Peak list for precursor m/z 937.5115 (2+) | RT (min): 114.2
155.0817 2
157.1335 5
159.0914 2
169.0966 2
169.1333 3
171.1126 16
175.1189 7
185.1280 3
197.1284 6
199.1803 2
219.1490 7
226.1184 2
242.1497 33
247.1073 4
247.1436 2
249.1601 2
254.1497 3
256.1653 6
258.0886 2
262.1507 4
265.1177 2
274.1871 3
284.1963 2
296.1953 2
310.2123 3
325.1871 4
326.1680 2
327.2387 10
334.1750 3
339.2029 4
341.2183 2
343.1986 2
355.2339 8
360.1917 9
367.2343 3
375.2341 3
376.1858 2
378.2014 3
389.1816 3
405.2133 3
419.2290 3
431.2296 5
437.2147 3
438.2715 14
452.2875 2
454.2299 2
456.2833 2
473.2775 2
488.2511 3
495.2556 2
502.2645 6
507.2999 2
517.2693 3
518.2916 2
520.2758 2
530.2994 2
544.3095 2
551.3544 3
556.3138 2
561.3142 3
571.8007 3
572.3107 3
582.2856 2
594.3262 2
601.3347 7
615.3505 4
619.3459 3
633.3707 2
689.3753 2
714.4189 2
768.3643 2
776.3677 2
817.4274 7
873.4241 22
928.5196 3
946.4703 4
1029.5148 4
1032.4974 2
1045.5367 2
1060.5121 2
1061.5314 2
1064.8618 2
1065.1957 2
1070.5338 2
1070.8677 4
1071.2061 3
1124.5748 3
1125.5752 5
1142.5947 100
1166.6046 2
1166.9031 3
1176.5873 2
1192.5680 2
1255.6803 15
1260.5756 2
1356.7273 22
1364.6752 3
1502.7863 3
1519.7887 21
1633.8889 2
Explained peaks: {"175.1189": "y1 +R", "262.1507": "y2 +S", "375.2341": "y3 +I", "561.3142": "y4 +W", "689.3753": "y5 +Q", "817.4274": "y6 +Q", "946.4703": "y7 +E", "1045.5367": "y8 +V", "1142.5947": "y9 +P", "571.8007": "y9^2+", "1255.6803": "y10 +L", "1356.7273": "y11 +T", "1519.7887": "y12 +Y", "171.1126": "b2 +VA", "242.1497": "b3 +A", "355.2339": "b4 +I", "518.2916": "b5 +Y", "619.3459": "b6 +T", "1124.5748": "y9-H2O", "1125.5752": "y9-NH3", "601.3347": "b6-H2O", "714.4189": "b7-H2O", "327.2387": "a4", "157.1335": "AI-CO internal", "169.1333": "PV-CO internal", "185.1280": "AI internal", "197.1284": "PV internal", "247.1073": "YT-H2O internal", "256.1653": "AAI internal", "265.1177": "YT internal", "310.2123": "LPV internal", "326.1680": "PVE internal", "360.1917": "IYT-H2O internal", "378.2014": "IYT internal", "419.2290": "AAIY internal", "454.2299": "PVEQ internal", "582.2856": "PVEQQ internal", "768.3643": "PVEQQW internal", "159.0914": "imm. W"}
Putative peptide: VAAIYTLPVEQQWISR [firm, 99%]
Mods: none
Elemental formula: C87H136N22O24
Share of listed intensity explained: 64%
Bonds covered: 14 of 15
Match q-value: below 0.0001
Neutral mass: 1873.008 Da

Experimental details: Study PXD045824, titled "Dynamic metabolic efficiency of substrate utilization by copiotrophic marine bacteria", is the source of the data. The study's record names Alteromonas macleodii and Ruegeria pomeroyi DSS-3. Conditions of this sample: strain: DSS-3; material: cells; medium: glucose + acetate. The proteins underwent trypsin digestion. The mass spectrometer was Orbitrap Fusion.